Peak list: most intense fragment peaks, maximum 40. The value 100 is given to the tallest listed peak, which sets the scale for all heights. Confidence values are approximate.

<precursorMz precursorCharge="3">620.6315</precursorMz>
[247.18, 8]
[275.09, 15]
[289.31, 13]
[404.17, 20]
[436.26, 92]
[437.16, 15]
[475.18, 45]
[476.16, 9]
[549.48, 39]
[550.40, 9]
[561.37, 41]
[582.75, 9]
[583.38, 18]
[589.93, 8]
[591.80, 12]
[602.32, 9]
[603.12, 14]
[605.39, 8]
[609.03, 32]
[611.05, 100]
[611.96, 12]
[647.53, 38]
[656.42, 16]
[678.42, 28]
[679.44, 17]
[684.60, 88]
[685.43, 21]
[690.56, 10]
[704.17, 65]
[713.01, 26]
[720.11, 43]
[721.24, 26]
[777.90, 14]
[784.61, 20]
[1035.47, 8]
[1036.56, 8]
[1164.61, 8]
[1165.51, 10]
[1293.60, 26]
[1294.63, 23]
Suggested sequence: EYEAFVDKAEEIFNR (0.99)
Elemental formula: C84H122N20O28; Explained intensity: 82%; Cleavages seen: 9 of 14; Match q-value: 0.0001; Order not fixed by the main ion series: E1-Y2, D7-E10, N14-R15
Interpreted peaks: 247.18 -> b4++ | 275.09 -> b2-H2O or y4++ | 289.31 -> y2 | 404.17 -> b3-H2O or y6++ | 436.26 -> y3 | 437.16 -> y3 iso1 | 475.18 -> b4-H2O | 476.16 -> b4-H2O iso1 | 549.48 -> y4 | 550.40 -> y4 iso1 | 561.37 -> y9++ | 582.75 -> b10-H2O++ | 591.80 -> b10++ | 611.05 -> y10++ | 647.53 -> b11-H2O++ | 656.42 -> b11++ | 678.42 -> y5 | 679.44 -> y5 iso1 | 684.60 -> y11++ | 704.17 -> b12-H2O++ | 713.01 -> b12++ | 720.11 -> y12++ | 784.61 -> y13++ | 1035.47 -> b9-H2O | 1036.56 -> b9-NH3 | 1164.61 -> b10-H2O | 1293.60 -> b11-H2O | 1294.63 -> b11-H2O iso1

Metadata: The sample comes from Eubacterium limosum. Sample conditions: strain: ATCC 8486; genome: CP019962.1; material: cells; treatment: gamma-butyrobetaine as growth substrate; dose: 50 mM; medium: defined anaerobic low salt medium. Digestion was done with trypsin. Note that the instrument was Orbitrap Fusion. Fragment m/z values are accurate only to about 0.5.